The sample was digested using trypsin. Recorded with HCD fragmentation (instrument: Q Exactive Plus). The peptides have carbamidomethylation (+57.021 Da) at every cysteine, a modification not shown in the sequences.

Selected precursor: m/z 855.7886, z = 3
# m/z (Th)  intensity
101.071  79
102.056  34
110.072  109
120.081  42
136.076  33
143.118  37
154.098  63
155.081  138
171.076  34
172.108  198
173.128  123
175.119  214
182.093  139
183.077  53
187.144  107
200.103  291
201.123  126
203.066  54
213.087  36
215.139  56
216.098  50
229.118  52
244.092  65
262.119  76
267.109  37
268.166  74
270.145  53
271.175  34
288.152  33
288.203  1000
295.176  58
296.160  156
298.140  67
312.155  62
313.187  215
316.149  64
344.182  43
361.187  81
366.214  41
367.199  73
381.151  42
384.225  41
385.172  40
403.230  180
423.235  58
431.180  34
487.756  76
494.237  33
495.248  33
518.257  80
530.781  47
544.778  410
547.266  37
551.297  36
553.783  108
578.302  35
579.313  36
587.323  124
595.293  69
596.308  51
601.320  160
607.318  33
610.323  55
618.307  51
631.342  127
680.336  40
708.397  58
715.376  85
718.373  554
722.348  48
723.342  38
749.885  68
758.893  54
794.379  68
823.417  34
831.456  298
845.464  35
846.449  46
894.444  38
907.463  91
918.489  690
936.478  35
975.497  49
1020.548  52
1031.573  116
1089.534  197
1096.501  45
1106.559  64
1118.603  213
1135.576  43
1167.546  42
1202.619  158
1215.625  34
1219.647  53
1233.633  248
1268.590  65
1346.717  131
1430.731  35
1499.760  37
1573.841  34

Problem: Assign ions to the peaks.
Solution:
- 175.119: y1 +R
- 288.203: y2 +I
- 403.230: y3 +D
- 518.257: y4 +D
- 631.342: y5 +I
- 718.373: y6 +S
- 831.456: y7 +I
- 918.489: y8 +S
- 1031.573: y9 +L
- 1118.603: y10 +S
- 1233.633: y11 +D
- 1346.717: y12 +L
- 1573.841: y14 +NI
- 200.103: b2 +QA
- 313.187: b3 +I
- 384.225: b4 +A
- 1106.559: b10
- 553.783: b10(2+)
- 1219.647: b11 +I
- 610.323: b11(2+)
- 271.175: y2-NH3
- 551.297: y10-NH3(2+)
- 1215.625: y11-H2O
- 182.093: b2-H2O
- 183.077: b2-NH3
- 295.176: b3-H2O
- 296.160: b3-NH3
- 366.214: b4-H2O
- 367.199: b4-NH3
- 596.308: b6-NH3
- 708.397: b7-H2O
- 845.464: b8-H2O
- 846.449: b8-NH3
- 423.235: b8-H2O(2+)
- 975.497: b9-NH3
- 487.756: b9-H2O(2+)
- 1089.534: b10-NH3
- 544.778: b10-H2O(2+)
- 1202.619: b11-NH3
- 601.320: b11-H2O(2+)
- 1430.731: b13-NH3
- 715.376: b13-H2O(2+)
- 758.893: b14-H2O(2+)
- 101.071: a1
- 172.108: a2
- 173.128: SL-CO internal
- 187.144: TL-CO internal
- 201.123: SL internal
- 203.066: DS internal
- 215.139: TL internal
- 216.098: EN-CO internal
- 229.118: LD internal
- 244.092: EN internal
- 267.109: HE internal
- 298.140: LDS-H2O internal
- 316.149: LDS internal
- 381.151: HEN internal
- 431.180: SIDD internal
- 494.237: LHEN internal
- 102.056: Imm-E
- 110.072: Imm-H

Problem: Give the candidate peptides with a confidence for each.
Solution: QAIAQTLHENILDSLSISIDDIR
Est. probability: 0.99
Also possible: none

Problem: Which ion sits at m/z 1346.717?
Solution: m/z 1346.717 corresponds to y12, i.e. the last 12 residues (LDSLSISIDDIR), charge 1+.

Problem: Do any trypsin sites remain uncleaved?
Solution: Zero missed sites.